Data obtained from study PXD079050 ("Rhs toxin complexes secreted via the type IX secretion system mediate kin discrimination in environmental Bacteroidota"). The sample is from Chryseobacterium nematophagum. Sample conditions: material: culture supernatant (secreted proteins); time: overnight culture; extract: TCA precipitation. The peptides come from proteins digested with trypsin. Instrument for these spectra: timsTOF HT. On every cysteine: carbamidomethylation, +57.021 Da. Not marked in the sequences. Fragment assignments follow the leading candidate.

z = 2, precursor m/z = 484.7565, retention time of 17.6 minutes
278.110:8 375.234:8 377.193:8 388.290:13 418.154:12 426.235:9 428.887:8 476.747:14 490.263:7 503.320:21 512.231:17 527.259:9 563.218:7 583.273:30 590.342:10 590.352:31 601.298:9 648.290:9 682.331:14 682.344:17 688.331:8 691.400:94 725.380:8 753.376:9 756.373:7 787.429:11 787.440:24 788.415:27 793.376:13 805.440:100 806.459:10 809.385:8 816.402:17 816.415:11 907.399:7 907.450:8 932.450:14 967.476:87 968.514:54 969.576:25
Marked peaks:
y3 +LKK	388.290
y4 +D	503.320
y5 +S	590.352
y6 +T	691.400
y7 +N	805.440
b2 +YN	278.110
y7-H2O	787.429
y7-NH3	788.415
b5-H2O	563.218
int. NTSD	418.154
Candidates, best first: {"YNTSDLKK": "99%"}
Modified residues: none; Precursor mass error: +1.0 ppm; Intensity explained: 40%; Bonds covered: 5 of 7; Order taken from the database: L6-K8